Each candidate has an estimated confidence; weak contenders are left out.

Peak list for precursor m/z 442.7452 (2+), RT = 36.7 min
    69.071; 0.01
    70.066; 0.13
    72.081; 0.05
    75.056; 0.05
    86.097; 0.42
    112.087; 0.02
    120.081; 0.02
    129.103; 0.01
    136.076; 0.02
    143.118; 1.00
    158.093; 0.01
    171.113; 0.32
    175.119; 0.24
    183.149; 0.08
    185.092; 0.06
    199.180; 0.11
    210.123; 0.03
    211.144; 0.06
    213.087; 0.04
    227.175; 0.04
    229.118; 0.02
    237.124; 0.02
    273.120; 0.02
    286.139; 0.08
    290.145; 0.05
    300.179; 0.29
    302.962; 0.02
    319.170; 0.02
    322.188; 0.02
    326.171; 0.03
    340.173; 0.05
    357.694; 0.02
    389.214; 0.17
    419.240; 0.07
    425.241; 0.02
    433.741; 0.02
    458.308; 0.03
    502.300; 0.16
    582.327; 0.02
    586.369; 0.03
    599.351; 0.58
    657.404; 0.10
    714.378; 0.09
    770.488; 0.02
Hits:
- GIDPLVDR - 99%
Monoisotopic mass: 883.4763 Da
Mass error: -0.5 ppm
Bonds covered: 6 of 7
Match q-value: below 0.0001
Source protein: Xaa-Pro aminopeptidase (pepP, Q0RDZ5)
Order taken from the database: G1-I2
Matched peaks: y1+ 175.119, y2+ 290.145, y3+ 389.214, y4+ 502.300, y5+ 599.351, y5++ 300.179, y6+ 714.378, y6++ 357.694, b2+ 171.113, b3+ 286.139, y1-NH3+ 158.093, y2-NH3+ 273.120, y5-NH3+ 582.327, a2+ 143.118, precursor-H2O++ 433.741, int PL-CO 183.149, int DP-CO 185.092, int PL 211.144, int DP 213.087, int ID 229.118, int IDP 326.171, int DPLV 425.241, immonium P 70.066, immonium V 72.081, immonium L/I 86.097, immonium R-NH3 112.087

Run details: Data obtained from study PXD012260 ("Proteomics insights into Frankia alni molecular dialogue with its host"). Sample organism: Frankia alni ACN14a. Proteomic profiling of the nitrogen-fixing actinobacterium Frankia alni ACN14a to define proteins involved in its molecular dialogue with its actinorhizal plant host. Conditions of this sample: strain: ACN14a. The protease used was trypsin. Run on Q Exactive.